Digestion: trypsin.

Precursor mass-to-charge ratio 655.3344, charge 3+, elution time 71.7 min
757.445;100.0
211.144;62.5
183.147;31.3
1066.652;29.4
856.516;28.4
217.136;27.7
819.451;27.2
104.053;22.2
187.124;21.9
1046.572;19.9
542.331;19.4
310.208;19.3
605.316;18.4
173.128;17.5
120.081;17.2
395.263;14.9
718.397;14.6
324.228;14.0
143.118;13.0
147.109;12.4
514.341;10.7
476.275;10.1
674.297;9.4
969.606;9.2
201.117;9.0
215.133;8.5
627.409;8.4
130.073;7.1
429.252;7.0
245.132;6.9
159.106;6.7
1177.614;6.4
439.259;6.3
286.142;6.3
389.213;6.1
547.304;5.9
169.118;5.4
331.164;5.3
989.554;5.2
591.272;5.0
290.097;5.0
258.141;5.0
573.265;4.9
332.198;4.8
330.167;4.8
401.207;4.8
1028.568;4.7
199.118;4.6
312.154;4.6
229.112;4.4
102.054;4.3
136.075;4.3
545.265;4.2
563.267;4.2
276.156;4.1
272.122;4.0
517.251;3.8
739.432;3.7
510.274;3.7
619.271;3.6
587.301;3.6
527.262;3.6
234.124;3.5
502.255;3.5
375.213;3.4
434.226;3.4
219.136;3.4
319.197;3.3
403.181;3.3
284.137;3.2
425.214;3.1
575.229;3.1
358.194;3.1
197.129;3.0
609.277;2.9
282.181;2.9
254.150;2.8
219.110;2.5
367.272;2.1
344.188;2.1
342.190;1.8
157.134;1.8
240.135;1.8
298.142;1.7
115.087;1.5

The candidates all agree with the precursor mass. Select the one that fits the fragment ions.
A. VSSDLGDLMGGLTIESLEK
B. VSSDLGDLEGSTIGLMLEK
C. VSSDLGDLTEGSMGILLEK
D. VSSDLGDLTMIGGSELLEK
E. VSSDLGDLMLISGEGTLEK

A, VSSDLGDLMGGLTIESLEK. The number of matched b and y ions is 10 for A, 4 for B, 4 for C, 5 for D and 6 for E.

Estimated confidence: 0.99
Peaks accounted for:
| m/z | ion |
|---|---|
| 819.451 | y7 |
| 104.053 | Imm-M |
| 1046.572 | y10 |
| 605.316 | y5 |
| 718.397 | y6 |
| 476.275 | y4 |
| 674.297 | b7 |
| 1177.614 | y11 |
| 989.554 | y9 |
| 258.141 | y2-H2O |
| 1028.568 | y10-H2O |
| 102.054 | Imm-E |
| 276.156 | y2 |
| 587.301 | y5-H2O |
| 502.255 | b5 |
Looks chimeric with: MLPLVPLLDATK/2 at m/z 655.89, with b2 245.132, y3 319.197, y4 434.226, y7 757.445, y8 856.516, y9 969.606, y10 1066.652